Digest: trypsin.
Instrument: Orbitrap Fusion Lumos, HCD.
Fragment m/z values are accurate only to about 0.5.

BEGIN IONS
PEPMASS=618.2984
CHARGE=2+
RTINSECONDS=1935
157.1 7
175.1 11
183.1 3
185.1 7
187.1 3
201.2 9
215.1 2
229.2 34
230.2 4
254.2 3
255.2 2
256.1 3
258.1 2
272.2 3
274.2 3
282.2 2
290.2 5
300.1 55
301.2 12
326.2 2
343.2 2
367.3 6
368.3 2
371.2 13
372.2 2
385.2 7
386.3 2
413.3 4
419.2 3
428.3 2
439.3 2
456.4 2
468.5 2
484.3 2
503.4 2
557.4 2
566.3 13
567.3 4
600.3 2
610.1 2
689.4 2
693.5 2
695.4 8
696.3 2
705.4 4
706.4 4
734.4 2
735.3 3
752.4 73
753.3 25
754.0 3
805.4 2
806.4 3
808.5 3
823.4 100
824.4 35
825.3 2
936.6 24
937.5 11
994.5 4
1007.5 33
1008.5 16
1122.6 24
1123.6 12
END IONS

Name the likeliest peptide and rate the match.
  IDALAGEFEDR (99%)

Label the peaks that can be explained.
m/z 157.1: y1-H2O+
m/z 175.1: y1+
m/z 201.2: a2+
m/z 229.2: b2+
m/z 282.2: b3-H2O+
m/z 290.2: y2+
m/z 300.1: b3+
m/z 385.2: a4+
m/z 413.3: b4+
m/z 419.2: y3+
m/z 484.3: b5+
m/z 566.3: y4+
m/z 567.3: y4+ isotope
m/z 695.4: y5+
m/z 696.3: y5+ isotope
m/z 734.4: y6-H2O+
m/z 735.3: y6-NH3+
m/z 752.4: y6+
m/z 753.3: y6+ isotope
m/z 805.4: y7-H2O+
m/z 806.4: y7-NH3+
m/z 823.4: y7+
m/z 824.4: y7+ isotope
m/z 936.6: y8+
m/z 937.5: y8+ isotope
m/z 1007.5: y9+
m/z 1008.5: y9+ isotope
m/z 1122.6: y10+
m/z 1123.6: y10+ isotope

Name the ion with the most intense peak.
m/z 823.4 is assigned as y7+, that is, the last 7 residues (AGEFEDR), charge 1+.